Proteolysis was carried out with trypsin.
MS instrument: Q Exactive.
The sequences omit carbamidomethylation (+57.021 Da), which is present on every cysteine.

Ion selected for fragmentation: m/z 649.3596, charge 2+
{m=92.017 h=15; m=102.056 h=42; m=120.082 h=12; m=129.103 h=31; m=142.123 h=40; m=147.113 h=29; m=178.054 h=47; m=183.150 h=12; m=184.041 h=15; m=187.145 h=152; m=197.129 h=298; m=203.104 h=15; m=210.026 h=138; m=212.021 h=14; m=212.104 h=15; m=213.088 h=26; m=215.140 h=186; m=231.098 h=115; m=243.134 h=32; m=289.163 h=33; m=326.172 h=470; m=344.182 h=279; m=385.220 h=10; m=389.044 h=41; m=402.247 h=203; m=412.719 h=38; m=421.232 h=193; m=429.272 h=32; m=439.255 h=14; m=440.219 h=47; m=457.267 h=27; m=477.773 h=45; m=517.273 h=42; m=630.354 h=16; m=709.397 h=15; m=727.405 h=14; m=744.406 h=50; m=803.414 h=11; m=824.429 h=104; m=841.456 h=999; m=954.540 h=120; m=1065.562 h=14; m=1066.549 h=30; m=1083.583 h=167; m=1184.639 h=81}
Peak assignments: 289.163 y2 +RN | 402.247 y3 +I | 517.273 y4 +D | 630.354 y5 +L | 744.406 y6 +N | 841.456 y7 +P | 421.232 y7++ | 954.540 y8 +L | 477.773 y8++ | 1083.583 y9 +E | 1184.639 y10 +T | 215.140 b2 +IT | 344.182 b3 +E | 457.267 b4 +L | 385.220 y3-NH3 | 824.429 y7-NH3 | 412.719 y7-NH3++ | 1066.549 y9-NH3 | 197.129 b2-H2O | 326.172 b3-H2O | 439.255 b4-H2O | 187.145 a2 | 429.272 a4 | 203.104 int. TE-CO | 212.104 int. PN | 213.088 int. TE-H2O | 231.098 int. TE | 243.134 int. EL | 440.219 int. PNLD | 709.397 int. PNLDIR | 102.056 imm(E)
First choice: ITELPNLDIRN
Confidence in the match: almost certain
Elemental formula: C56H96N16O19
Calculated mass: 1296.7038 Da
Matched intensity: 90%
Cleavages seen: 9 of 10
Neutral mass: 1296.705 Da
Peptide ends: one end was not made by the enzyme
Stretches of unproven order: R10-N11